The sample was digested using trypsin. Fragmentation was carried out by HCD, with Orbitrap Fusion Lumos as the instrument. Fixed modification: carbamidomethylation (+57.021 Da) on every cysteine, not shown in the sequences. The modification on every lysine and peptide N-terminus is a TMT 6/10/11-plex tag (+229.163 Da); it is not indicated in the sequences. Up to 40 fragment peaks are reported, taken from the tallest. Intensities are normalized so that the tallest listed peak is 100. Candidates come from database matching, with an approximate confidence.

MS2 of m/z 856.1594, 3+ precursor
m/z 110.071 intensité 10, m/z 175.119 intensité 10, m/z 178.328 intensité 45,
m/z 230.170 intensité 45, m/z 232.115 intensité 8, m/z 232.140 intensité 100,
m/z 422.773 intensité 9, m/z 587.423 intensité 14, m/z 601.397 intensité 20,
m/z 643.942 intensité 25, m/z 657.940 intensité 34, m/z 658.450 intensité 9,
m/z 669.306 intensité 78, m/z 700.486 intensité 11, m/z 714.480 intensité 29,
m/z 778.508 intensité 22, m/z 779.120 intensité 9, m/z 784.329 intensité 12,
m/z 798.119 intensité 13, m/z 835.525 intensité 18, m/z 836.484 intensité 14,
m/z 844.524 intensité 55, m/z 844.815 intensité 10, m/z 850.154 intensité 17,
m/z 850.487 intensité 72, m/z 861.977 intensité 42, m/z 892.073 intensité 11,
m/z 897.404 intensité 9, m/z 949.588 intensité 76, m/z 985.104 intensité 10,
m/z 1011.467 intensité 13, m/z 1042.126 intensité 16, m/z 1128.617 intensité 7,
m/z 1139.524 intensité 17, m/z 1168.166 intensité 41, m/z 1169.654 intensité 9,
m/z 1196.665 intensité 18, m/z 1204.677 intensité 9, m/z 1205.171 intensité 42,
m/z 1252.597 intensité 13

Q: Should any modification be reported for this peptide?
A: None to report.

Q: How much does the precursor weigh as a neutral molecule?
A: It comes to 2565.456 Da, via (m/z − 1.00728) × 3.

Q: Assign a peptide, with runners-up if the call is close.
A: KAADKLIQNLDANHDGR
Estimated confidence: 99%

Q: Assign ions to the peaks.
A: y1 = 175.119; y2 = 232.140; y6 = 669.306; y7 = 784.329; y8 = 897.404; y9 = 1011.467; y10 = 1139.524; y11 = 1252.597; y13++ = 861.977; b1 = 587.423; b4 = 844.524; b4++ = 422.773; b5++ = 601.397; b6++ = 657.940; b7++ = 714.480; b8++ = 778.508; b9++ = 835.525; b10++ = 892.073; b11++ = 949.588; b12++ = 985.104; b13++ = 1042.126; b15++ = 1168.166; b16++ = 1196.665; prec-H2O+++ = 850.154; prec-NH3+++ = 850.487; H immonium = 110.071; tag ion = 230.170

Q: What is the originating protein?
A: Protein S100-A16 (S100A16, Q96FQ6), residues 57 to 73.

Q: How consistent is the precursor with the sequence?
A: The error is -1.2 ppm relative to the theoretical m/z of 856.1605.

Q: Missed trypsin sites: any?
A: The number of missed sites is 2: after K1 and K5.